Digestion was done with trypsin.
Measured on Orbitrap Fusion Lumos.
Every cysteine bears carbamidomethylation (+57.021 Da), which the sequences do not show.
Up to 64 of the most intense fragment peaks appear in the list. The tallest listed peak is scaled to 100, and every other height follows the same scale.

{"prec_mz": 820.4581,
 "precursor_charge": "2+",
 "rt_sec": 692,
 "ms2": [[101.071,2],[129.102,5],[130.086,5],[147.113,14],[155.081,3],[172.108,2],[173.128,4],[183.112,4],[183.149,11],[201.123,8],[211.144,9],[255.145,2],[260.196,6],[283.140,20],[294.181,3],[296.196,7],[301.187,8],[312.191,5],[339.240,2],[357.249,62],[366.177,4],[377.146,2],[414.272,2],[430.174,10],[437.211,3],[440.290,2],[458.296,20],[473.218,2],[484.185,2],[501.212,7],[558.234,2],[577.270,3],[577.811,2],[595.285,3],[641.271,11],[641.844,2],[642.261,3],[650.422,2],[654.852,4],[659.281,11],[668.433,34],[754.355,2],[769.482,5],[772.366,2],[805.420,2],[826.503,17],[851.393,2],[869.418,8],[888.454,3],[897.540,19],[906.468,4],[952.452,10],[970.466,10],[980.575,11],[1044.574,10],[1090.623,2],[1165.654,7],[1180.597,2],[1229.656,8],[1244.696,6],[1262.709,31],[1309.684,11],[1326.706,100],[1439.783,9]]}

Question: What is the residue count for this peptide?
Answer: It has 16 residues.

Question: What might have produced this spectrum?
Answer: ISLPGQM(ox)AGTPITPLK, 0.99

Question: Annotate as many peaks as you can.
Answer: Q immonium 101.071, y1-H2O 129.102, y1-NH3 130.086, y1 147.113, PG internal 155.081, a2 173.128, b2-H2O 183.112, LP-CO internal 183.149, b2 201.123, LP internal 211.144, y2 260.196, PGQ internal 283.140, TPI-H2O internal 294.181, b3-H2O 296.196, TPI internal 312.191, y3-H2O 339.240, y3 357.249, M(ox)AGT internal 377.146, PGQM(ox) internal 430.174, y4-H2O 440.290, y4 458.296, PGQM(ox)A internal 501.212, PGQM(ox)AG internal 558.234, y11-H2O²⁺ 577.811, y6-H2O 650.422, y13-H2O²⁺ 654.852, y6 668.433, y7 769.482, y8 826.503, y9 897.540, y10-CH4SO 980.575, y10 1044.574, y12-CH4SO 1165.654, y12 1229.656, y13-CH4SO 1262.709, y13-NH3 1309.684, y13 1326.706, y14 1439.783

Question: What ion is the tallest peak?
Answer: What appears at m/z 1326.706 is y13, namely the last 13 residues (PGQMAGTPITPLK), charge 1+.

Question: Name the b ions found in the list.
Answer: b2.

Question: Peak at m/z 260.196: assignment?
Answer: What appears at m/z 260.196 is y2, namely the last 2 residues (LK), charge 1+.